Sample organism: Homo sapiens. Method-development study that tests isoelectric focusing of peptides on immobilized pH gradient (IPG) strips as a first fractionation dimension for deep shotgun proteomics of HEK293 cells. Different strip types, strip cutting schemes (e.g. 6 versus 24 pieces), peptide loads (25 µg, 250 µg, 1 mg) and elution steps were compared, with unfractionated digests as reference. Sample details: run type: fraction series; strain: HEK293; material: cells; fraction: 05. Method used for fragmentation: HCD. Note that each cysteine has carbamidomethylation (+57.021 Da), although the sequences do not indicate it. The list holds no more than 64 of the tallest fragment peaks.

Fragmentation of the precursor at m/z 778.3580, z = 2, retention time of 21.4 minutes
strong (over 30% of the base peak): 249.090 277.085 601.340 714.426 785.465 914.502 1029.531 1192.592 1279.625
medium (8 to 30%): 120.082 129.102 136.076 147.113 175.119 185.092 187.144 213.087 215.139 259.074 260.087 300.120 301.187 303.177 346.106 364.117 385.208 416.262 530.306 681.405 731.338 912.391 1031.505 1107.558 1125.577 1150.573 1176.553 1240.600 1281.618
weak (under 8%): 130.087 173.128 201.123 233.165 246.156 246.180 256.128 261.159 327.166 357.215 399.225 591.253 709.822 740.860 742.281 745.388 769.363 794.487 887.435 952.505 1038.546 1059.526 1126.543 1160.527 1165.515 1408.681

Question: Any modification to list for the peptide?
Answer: Yes, record oxidation on M1.

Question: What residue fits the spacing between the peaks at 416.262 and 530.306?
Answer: Observed 114.044, residue mass 114.043, matched to asparagine (N).

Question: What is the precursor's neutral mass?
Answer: It comes to 1554.701 Da, via (m/z − 1.00728) × 2.

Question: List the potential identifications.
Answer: M(ox)ESYDEAIANLQR [99%]

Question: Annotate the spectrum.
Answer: 601.34 y5, 1029.53 y9, 1279.63 y11, 1192.59 y10, 277.09 b2, 914.50 y8, 785.47 y7, 714.43 y6, 249.09 a2, 364.12 b3, 530.31 y4, 175.12 y1, 259.07 b2-H2O, 136.08 imm Y, 346.11 b3-H2O, 213.09 b2-CH4SO, 300.12 b3-CH4SO, 385.21 int. EAIA, 416.26 y3, 303.18 y2, 1408.68 y12

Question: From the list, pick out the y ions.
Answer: y1, y2, y3, y4, y5, y6, y7, y8, y9, y10, y11 and y12.